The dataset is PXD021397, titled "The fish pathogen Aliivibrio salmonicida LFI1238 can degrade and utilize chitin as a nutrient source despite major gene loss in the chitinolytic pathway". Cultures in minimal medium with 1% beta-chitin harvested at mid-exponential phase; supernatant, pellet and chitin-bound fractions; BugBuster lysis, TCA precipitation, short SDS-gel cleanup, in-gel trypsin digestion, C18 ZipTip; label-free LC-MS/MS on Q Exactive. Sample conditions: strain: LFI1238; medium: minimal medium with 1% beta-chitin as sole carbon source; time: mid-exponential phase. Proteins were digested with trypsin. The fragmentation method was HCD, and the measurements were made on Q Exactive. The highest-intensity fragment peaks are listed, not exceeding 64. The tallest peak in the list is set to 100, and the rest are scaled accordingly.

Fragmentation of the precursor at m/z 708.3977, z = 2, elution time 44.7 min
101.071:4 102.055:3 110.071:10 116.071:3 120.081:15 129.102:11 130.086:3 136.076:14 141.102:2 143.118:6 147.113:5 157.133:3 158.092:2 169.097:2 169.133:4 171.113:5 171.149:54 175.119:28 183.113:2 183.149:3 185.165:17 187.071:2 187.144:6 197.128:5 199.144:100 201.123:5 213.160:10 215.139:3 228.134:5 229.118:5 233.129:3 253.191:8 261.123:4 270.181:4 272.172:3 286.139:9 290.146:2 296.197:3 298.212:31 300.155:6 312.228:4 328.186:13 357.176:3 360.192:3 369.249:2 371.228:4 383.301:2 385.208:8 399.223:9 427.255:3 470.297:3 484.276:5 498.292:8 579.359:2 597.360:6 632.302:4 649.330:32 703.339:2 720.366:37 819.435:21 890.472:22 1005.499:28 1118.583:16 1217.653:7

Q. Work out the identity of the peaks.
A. b2 = 199.144, a2 = 171.149, y6 = 720.366, y5 = 649.330, b3 = 298.212, y1 = 175.119, y9 = 1005.499, y8 = 890.472, y7 = 819.435, int. VL-CO = 185.165, y10 = 1118.583, imm. Y = 136.076, int. VLD = 328.186, int. VL = 213.160, int. DAV = 286.139, int. VLDA = 399.223, y11 = 1217.653, int. LDA = 300.155, b6 = 597.360, int. AV-CO = 143.118, int. LD = 229.118, int. LD-CO = 201.123, int. AV = 171.113, int. VVL = 312.228, y5-NH3 = 632.302, int. PY = 261.123, int. VVLD = 427.255, int. DAVA = 357.176, int. PY-CO = 233.129, int. PYV = 360.192, y2 = 290.146, y1-NH3 = 158.092, int. AP = 169.097, y6-NH3 = 703.339, int. AP-CO = 141.102, int. DA = 187.071

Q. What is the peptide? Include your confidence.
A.
- VVVLDAVAPYVDR (99%)

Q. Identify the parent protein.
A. Exported protein (VSAL_II0268, B6EQP5), residues 70 to 82.